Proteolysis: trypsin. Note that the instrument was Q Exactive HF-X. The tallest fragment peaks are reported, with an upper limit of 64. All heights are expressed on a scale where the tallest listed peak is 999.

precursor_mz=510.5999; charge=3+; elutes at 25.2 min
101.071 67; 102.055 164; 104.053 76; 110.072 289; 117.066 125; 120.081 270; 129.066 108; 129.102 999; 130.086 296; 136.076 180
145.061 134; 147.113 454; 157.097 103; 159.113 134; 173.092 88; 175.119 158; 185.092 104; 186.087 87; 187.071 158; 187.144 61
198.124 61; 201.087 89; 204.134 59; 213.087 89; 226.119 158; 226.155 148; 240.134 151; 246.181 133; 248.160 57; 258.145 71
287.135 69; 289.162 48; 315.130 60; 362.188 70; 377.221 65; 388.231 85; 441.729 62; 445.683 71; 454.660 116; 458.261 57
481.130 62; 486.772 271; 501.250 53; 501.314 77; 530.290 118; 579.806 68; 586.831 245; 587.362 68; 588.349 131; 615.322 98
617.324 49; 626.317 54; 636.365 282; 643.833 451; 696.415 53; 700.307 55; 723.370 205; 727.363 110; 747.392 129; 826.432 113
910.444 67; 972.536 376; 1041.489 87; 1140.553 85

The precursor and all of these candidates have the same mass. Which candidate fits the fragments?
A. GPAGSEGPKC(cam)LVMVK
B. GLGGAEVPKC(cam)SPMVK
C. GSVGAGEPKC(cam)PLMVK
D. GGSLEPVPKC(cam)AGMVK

The answer is GSVGAGEPKC(cam)PLMVK, option C. The matched b and y ions number 4 for A, 3 for B, 11 for C and 3 for D.

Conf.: 0.99
Peak identities: 102.06 = immonium E, 104.05 = immonium M, 117.07 = a(2)+, 129.10 = y(1)-H2O+, 130.09 = y(1)-NH3+, 145.06 = b(2)+, 147.11 = y(1)+, 186.09 = int. GAG, 226.12 = b(3)-H2O+, 246.18 = y(2)+, 315.13 = int. GAGE, 377.22 = y(3)+, 486.77 = y(8)++, 579.81 = y(10)++, 587.36 = y(5)+, 615.32 = y(11)++, 643.83 = y(12)++, 727.36 = int. PKC(cam)PLM, 747.39 = y(6)+, 972.54 = y(8)+